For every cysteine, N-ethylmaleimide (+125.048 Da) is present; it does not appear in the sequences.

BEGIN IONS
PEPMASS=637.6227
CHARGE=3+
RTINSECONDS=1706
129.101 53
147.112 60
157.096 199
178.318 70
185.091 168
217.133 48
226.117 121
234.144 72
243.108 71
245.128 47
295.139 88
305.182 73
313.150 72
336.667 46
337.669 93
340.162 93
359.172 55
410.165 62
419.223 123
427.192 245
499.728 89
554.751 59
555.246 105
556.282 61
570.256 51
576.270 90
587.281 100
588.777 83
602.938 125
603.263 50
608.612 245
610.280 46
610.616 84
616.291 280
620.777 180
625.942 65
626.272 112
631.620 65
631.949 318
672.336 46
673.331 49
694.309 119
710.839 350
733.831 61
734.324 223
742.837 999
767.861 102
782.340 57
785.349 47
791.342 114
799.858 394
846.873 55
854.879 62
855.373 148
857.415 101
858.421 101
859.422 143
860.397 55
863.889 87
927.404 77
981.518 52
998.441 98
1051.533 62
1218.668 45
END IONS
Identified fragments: 129.101 is y1-H2O, 147.112 is y1, 157.096 is a2, 185.091 is b2, 217.133 is internal-PF-CO, 226.117 is internal-PQ, 234.144 is y2, 243.108 is internal-QN, 245.128 is internal-PF, 295.139 is b3-H2O, 305.182 is y3, 313.150 is b3, 340.162 is internal-PQN, 359.172 is internal-NPF, 410.165 is b4-NH3, 419.223 is y4, 427.192 is b4, 499.728 is y9(2+), 554.751 is y10-H2O(2+), 555.246 is y10-NH3(2+), 556.282 is y5, 588.777 is y11-CH4SO(2+), 608.612 is y16(3+), 616.291 is parent-CH4SO(3+), 620.777 is y11(2+), 631.620 is parent-H2O(3+), 631.949 is parent-NH3(3+), 694.309 is y12(2+), 710.839 is y13-CH4SO(2+), 733.831 is y13-H2O(2+), 734.324 is y13-NH3(2+), 742.837 is y13(2+), 767.861 is y14-CH4SO(2+), 785.349 is b7, 791.342 is y14-NH3(2+), 799.858 is y14(2+), 854.879 is y15-H2O(2+), 855.373 is y15-NH3(2+), 863.889 is y15(2+), 927.404 is y8, 998.441 is y9
Putative peptide: SPQNPFNQAH(ox)M(ox)AHNASK [0.65] or SPQNPFNQAHM(ox)AH(ox)NASK [0.05]
Localization is not certain.

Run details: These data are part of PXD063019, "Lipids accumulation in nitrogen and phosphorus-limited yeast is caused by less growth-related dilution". Species in the dataset: Yarrowia lipolytica and Rhodotorula toruloides. Recorded for this sample: strain: IFO0880; material: cells; method: label-free data-dependent acquisition, Orbitrap Fusion Lumos. Peptides were produced with trypsin as the protease. Acquired with HCD fragmentation.